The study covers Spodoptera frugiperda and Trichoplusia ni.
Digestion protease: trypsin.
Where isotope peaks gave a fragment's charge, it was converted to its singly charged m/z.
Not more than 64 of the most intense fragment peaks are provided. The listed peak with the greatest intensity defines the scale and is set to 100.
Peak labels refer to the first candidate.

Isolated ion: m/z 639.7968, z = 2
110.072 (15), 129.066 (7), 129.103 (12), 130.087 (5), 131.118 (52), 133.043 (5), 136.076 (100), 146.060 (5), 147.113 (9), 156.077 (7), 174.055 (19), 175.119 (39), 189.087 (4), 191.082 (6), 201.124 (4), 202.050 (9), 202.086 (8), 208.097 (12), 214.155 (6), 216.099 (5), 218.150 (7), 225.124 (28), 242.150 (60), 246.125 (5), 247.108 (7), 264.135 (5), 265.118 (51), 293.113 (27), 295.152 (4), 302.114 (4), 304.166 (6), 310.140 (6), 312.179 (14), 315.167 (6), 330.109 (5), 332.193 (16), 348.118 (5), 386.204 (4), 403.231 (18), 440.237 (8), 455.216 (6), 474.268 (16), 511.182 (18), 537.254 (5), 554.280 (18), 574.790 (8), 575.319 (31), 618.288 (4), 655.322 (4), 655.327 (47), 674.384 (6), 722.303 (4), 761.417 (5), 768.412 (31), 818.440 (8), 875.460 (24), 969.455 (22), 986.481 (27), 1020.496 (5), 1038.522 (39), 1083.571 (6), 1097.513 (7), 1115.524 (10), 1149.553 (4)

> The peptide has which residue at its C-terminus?
That is arginine (R).

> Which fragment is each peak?
175.119 [y1]; 312.179 [y2]; 440.237 [y3]; 554.280 [y4]; 655.327 [y5]; 768.412 [y6]; 986.481 [y7]; 1115.524 [y8]; 293.113 [b2]; 511.182 [b3]; 295.152 [y2-NH3]; 537.254 [y4-NH3]; 969.455 [y7-NH3]; 1097.513 [y8-H2O]; 265.118 [a2]; 216.099 [int TN]; 330.109 [int EW(+31.99)-H2O]; 348.118 [int EW(+31.99)]; 110.072 [imm. H]; 136.076 [imm. Y]

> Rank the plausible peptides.
YEW(+31.99)LTNQHR
Confidence: fairly confident

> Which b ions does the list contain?
b2 and b3.

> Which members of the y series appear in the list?
y1, y2, y3, y4, y5, y6, y7 and y8.